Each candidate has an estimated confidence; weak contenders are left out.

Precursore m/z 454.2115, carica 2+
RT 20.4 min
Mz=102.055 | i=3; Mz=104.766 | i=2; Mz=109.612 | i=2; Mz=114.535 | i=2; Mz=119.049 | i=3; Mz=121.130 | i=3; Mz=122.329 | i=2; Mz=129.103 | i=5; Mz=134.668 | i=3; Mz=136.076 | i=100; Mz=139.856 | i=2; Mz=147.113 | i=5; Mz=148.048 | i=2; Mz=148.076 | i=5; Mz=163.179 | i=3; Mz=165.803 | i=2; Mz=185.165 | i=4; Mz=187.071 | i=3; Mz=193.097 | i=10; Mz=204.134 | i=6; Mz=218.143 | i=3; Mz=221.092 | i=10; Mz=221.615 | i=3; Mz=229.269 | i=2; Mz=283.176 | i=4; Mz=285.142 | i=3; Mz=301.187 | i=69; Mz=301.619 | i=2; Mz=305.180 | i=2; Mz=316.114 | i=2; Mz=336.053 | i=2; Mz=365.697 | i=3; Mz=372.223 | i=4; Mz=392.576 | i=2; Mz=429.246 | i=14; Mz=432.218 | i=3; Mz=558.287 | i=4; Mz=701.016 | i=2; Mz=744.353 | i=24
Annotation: 147.113 is y(1) +K, 204.134 is y(2) +G, 301.187 is y(3) +P, 372.223 is y(4) +A, 429.246 is y(5) +G, 558.287 is y(6) +E, 744.353 is y(8) +GE, 221.092 is b(2) +YG, 129.103 is y(1)-18, 283.176 is y(3)-18, 193.097 is a(2), 187.071 is int(GE), 316.114 is int(GEE), 102.055 is immonium E, 136.076 is immonium Y
Top candidate: YGEEGAPGK
Estimated confidence: very high
Modifications: none
Precursor error: +0.1 ppm
Bond coverage: 8 of 8
From protein: Secretogranin-1 (CHGB, P05060)
Position in protein: 474-482
Species: Homo sapiens
Order taken from the database: none

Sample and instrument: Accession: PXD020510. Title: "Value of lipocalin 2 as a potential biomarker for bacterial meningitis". The biological source of the sample is Homo sapiens. Conditions of this sample: material: cerebrospinal fluid. Digestion enzyme: trypsin. Mass spectrometer used: Q Exactive HF.